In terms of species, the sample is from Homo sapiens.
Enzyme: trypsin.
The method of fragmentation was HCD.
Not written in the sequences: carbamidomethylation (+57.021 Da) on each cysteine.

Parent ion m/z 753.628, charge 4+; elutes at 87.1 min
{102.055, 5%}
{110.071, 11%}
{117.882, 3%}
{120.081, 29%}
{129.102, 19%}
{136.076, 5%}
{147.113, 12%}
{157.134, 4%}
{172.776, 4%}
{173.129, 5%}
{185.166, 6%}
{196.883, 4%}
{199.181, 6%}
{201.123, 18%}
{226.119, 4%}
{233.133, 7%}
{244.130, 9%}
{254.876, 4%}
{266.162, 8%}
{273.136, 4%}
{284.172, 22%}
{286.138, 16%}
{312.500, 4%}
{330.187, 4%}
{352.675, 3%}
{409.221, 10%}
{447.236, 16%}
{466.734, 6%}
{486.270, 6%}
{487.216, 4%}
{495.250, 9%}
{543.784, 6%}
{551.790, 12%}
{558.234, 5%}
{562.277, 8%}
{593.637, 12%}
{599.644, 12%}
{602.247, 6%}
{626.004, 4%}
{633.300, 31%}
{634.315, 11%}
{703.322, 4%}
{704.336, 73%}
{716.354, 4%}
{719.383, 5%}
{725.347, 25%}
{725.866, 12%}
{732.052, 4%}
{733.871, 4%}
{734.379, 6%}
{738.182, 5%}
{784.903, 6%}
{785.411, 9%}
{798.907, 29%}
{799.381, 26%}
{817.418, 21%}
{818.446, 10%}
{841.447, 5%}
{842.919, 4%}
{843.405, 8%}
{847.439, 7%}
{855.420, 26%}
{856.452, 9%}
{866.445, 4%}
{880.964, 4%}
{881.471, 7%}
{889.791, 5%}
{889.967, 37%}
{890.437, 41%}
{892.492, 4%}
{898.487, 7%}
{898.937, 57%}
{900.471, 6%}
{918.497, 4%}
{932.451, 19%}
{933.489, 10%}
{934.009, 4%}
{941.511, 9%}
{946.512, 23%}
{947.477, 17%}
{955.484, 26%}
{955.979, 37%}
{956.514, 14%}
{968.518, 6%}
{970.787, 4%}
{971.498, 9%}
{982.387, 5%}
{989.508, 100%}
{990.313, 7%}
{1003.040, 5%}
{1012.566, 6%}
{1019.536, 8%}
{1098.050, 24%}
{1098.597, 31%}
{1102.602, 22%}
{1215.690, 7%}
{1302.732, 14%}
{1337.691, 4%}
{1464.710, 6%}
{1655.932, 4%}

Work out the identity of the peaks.
y1	147.113
y2	284.172
y3	447.236
y5	633.300
y6	704.336
y6^2	352.675
y7	817.418
y7^2	409.221
y8	932.451
y8^2	466.734
y10^2	551.790
y16^2	889.967
y16^3	593.637
b2	244.130
b4	487.216
b5	602.247
b8	971.498
b8^2	486.270
b9^2	543.784
b12^2	725.347
b14^2	855.420
b15^2	898.937
b16^2	955.484
b19^2	1098.050
y1-H2O	129.102
y2-H2O	266.162
y16-H2O^2	880.964
b2-H2O	226.119
b12-H2O^2	716.354
b15-NH3^2	890.437
LS-CO internal	173.129
LS internal	201.123
LGD internal	286.138
immonium E	102.055
immonium H	110.071
immonium F	120.081
immonium Y	136.076
y16-H2O^2 M+1	881.471
b16^2 M+1	955.979

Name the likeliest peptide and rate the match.
#1 DKNEDKKIDFSEFLSLLGDIAADYHK | 99%

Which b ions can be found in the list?
b2, b4, b5, b8, b9, b12, b14, b15, b16 and b19.

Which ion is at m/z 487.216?
That peak, m/z 487.216, is b4: the first 4 residues (DKNE), charge 1+.

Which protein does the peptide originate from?
Protein S100-A7A (S100A7A, Q86SG5), residues 63 to 88.

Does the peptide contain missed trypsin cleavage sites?
Cleavage did not occur after K2, K6 and K7; the total is 3.